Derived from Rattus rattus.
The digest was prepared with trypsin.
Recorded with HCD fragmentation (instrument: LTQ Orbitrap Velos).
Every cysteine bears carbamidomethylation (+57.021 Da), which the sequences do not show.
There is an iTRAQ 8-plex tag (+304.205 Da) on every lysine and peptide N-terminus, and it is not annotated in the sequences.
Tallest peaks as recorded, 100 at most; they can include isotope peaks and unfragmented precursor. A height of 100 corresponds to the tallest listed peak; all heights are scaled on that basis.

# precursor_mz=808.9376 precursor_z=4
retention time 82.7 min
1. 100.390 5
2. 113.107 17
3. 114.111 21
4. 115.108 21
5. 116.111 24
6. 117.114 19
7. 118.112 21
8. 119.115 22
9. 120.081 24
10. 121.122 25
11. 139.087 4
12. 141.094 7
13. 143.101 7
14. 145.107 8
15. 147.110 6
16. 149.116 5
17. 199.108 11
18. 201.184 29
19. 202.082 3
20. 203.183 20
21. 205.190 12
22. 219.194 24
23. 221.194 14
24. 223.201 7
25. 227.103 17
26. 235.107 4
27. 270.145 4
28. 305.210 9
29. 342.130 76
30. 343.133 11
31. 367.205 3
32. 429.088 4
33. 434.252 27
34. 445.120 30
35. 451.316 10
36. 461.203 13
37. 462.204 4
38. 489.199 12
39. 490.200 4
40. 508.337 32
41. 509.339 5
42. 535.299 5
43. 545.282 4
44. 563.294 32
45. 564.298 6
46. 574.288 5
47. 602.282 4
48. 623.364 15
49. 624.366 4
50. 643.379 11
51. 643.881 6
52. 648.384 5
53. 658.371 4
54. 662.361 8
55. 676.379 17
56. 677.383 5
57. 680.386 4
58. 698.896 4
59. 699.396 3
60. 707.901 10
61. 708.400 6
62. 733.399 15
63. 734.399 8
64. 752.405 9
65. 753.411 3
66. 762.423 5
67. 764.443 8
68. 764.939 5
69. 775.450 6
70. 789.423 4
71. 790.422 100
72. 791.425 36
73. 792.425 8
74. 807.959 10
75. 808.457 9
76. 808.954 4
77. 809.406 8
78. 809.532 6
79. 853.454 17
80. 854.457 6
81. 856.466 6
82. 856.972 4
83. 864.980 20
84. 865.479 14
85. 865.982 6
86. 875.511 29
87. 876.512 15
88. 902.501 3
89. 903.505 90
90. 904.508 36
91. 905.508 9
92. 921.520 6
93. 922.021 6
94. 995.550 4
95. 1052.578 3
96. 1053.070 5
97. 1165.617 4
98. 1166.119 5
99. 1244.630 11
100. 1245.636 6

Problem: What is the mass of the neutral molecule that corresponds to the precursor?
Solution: Result 3231.721 Da; calc: (m/z − 1.00728) × 4.

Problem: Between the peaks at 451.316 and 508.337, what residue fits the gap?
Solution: Here the gap is 57.021, a match for glycine (G) with its residue mass of 57.021.

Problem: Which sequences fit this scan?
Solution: EELGGLPEDFLNSLEKTEDGK
Match confidence: 99%
Competing matches: n/a

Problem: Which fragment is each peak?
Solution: 451.316 y1 +K | 508.337 y2 +G | 623.364 y3 +D | 752.405 y4 +E | 853.454 y5 +T | 643.379 y6^2 +K | 707.901 y7^2 +E | 764.443 y8^2 +L | 864.980 y10^2 +NS | 921.520 y11^2 +L | 1052.578 y13^2 +DF | 1165.617 y15^2 +PE | 434.252 b1 +E | 563.294 b2 +E | 676.379 b3 +L | 733.399 b4 +G | 790.422 b5 +G | 903.505 b6 +L | 1244.630 b9 +PED | 734.399 y4-H2O | 698.896 y7-H2O^2 | 856.466 y10-NH3^2 | 545.282 b2-H2O | 658.371 b3-H2O | 535.299 a2 | 648.384 a3 | 762.423 a5 | 875.511 a6 | 199.108 int(PE-CO) | 202.082 int(NS) | 227.103 int(PE) | 342.130 int(PED) | 489.199 int(PEDF) | 602.282 int(PEDFL) | 305.210 intact tag | 113.107 reporter | 114.111 reporter | 115.108 reporter | 116.111 reporter | 117.114 reporter | 118.112 reporter | 119.115 reporter | 121.122 reporter | 343.133 int(PED) iso1 | 490.200 int(PEDF) iso1 | 509.339 y2 iso1 | 564.298 b2 iso1 | 624.366 y3 iso1 | 643.881 y6^2 iso1 | 677.383 b3 iso1 | 699.396 y7-H2O^2 iso1 | 708.400 y7^2 iso1 | 753.411 y4 iso1 | 764.939 y8^2 iso1 | 791.425 b5 iso1 | 792.425 b5 iso2 | 854.457 y5 iso1 | 856.972 y10-NH3^2 iso1 | 865.479 y10^2 iso1 | 865.982 y10^2 iso2 | 876.512 a6 iso1 | 904.508 b6 iso1 | 905.508 b6 iso2 | 922.021 y11^2 iso1 | 1053.070 y13^2 iso1 | 1166.119 y15^2 iso1 | 1245.636 b9 iso1